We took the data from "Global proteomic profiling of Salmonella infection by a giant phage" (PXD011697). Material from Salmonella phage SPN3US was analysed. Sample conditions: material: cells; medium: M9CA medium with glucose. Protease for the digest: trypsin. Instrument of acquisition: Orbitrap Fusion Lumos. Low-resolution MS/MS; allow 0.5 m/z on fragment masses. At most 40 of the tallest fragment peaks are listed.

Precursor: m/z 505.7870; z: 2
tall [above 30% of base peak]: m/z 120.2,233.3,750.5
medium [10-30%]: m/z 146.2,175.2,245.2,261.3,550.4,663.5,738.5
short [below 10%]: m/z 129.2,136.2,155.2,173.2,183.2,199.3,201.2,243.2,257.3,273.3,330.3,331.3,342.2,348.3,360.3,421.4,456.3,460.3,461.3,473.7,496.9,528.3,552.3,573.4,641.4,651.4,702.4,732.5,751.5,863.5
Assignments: {"750.5": "y6", "233.3": "a2", "550.4": "y4", "261.3": "b2", "663.5": "y5", "175.2": "y1", "863.5": "y7", "421.4": "y3", "751.5": "y6 isotope", "330.3": "b3-H2O", "348.3": "b3", "496.9": "precursor-H2O^2", "257.3": "y2-NH3", "732.5": "y6-H2O", "243.2": "b2-H2O"}
Suggested sequence: FLSIEFVR (secure, 99%)
Modifications: none | Molecular formula: C49H75N11O12 | Share of listed intensity explained: 59% | Protein: Uncharacterized protein (SPN3US_0005, G5DE98) | Protein's organism: Salmonella phage | Neutral mass: 1009.559 Da | Residues the ladder does not order: F6-V7